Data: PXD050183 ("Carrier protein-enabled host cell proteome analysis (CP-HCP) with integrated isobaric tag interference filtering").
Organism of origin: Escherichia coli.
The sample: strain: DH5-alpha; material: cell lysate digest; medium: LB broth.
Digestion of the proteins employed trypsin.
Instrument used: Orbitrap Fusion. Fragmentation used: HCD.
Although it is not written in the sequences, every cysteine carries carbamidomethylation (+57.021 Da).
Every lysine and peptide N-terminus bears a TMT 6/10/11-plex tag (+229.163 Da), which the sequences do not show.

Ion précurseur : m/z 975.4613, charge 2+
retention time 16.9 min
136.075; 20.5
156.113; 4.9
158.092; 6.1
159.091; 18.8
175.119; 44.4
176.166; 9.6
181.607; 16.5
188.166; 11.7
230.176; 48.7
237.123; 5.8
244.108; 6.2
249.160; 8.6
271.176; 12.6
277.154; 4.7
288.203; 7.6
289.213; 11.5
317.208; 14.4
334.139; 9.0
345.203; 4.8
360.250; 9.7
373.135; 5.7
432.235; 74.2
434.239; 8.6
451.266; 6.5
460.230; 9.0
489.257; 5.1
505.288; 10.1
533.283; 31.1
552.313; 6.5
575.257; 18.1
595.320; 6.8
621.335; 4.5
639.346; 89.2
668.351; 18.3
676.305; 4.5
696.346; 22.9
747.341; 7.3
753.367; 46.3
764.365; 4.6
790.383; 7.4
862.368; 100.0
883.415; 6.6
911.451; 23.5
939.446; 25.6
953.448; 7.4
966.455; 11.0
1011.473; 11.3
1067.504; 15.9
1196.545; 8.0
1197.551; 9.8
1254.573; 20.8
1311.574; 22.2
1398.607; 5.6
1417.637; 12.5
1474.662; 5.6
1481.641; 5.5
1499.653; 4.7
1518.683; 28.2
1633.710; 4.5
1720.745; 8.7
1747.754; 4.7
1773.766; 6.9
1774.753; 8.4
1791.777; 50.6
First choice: SDTYGWQEDSTYIR
Est. probability: 0.99
Not ruled out: none found
PTMs: only the fixed ones; Molecular formula: C83[13C]4H125N20[15N]O30; Calculated mass: 1948.9006 Da; Error: +3.8 ppm; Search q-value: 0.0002; Source protein: Aconitate hydratase A (acnA, P25516); Location: 628-641; Neutral mass: 1948.908 Da; Order taken from the database: none
Labelled peaks: immonium Y 136.075 | y1-NH3 158.092 | immonium W 159.091 | y1 175.119 | int(GW) 244.108 | int(YI-CO) 249.160 | y2-NH3 271.176 | int(YI) 277.154 | y2 288.203 | int(QED) 373.135 | b2 432.235 | y3-NH3 434.239 | y3 451.266 | a3 505.288 | b3 533.283 | y4 552.313 | y5-H2O 621.335 | y5 639.346 | b4 696.346 | b5 753.367 | y7 883.415 | a6 911.451 | b6 939.446 | p-H2O++ 966.455 | y8 1011.473 | b7 1067.504 | b8 1196.545 | y9 1197.551 | y10 1254.573 | b9 1311.574 | b10 1398.607 | y11 1417.637 | b11-H2O 1481.641 | b11 1499.653 | y12 1518.683 | y13 1633.710